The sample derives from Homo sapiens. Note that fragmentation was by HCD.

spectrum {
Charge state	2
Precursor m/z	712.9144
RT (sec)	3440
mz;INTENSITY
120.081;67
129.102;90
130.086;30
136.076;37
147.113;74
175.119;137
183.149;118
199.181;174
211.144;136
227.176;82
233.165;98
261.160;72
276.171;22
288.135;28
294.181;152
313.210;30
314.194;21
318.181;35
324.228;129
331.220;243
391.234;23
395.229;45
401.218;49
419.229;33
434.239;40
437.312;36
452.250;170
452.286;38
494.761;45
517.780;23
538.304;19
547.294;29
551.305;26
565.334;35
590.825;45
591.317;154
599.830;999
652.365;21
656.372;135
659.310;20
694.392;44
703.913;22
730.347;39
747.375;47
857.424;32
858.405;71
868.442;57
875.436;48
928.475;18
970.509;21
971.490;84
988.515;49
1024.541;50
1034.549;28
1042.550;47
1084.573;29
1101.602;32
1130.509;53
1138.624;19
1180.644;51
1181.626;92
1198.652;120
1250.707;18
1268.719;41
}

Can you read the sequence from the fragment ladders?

The precursor has m/z 712.9144 and charge 2+, which gives a neutral mass of 1423.814 Da.

Starting from water plus a proton (19.018), the y series reads from the C-terminus:
y1 175.119: +156.101 = R
y2 331.220: +156.101 = R
y4 547.294: +216.074 = possibly D + T, or E + S
y6 747.375: +200.081 = possibly A + E
y7 875.436: +128.061 = Q
y8 988.515: +113.079 = L/I
y9 1101.602: +113.087 = L/I
y10 1198.652: +97.050 = P
Gap from the last y ion to MH+: 226.17 = a gap consistent with L/I + L/I

The b series goes from the N-terminus, and its starting value is a proton (1.007):
b2 227.176: +226.169 = a gap consistent with L/I + L/I
b3 324.228: +97.052 = P
b4 437.312: +113.084 = L/I
b(n) 1250.707: +813.395 = a gap, left open
Whole peptide (MH+, less water) minus the last b ion: 156.10 = R

These singly charged ions give only part of the sequence: [226.169]PLLQ[200.081][216.074]RR. Each L may be isoleucine.

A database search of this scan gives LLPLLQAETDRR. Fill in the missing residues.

LL weighs 226.168, for the gap of 226.169.
AE weighs 200.080, for the gap of 200.081.
TD weighs 216.075, for the gap of 216.074.
The peptide's calculated mass is 1423.815 Da.

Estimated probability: 0.99
Fragment annotation:
175.119 → y1
331.220 → y2
547.294 → y4
747.375 → y6
875.436 → y7
988.515 → y8
494.761 → y8(2+)
1101.602 → y9
551.305 → y9(2+)
1198.652 → y10
599.830 → y10(2+)
656.372 → y11(2+)
227.176 → b2
324.228 → b3
437.312 → b4
1250.707 → b11
313.210 → y2-H2O
314.194 → y2-NH3
659.310 → y5-NH3
730.347 → y6-NH3
857.424 → y7-H2O
858.405 → y7-NH3
970.509 → y8-H2O
971.490 → y8-NH3
1084.573 → y9-NH3
1180.644 → y10-H2O
1181.626 → y10-NH3
590.825 → y10-H2O(2+)
591.317 → y10-NH3(2+)
199.181 → a2
703.913 → precursor-H2O(2+)
183.149 → int LP-CO
211.144 → int LP
452.286 → int PLLQ
652.365 → int PLLQAE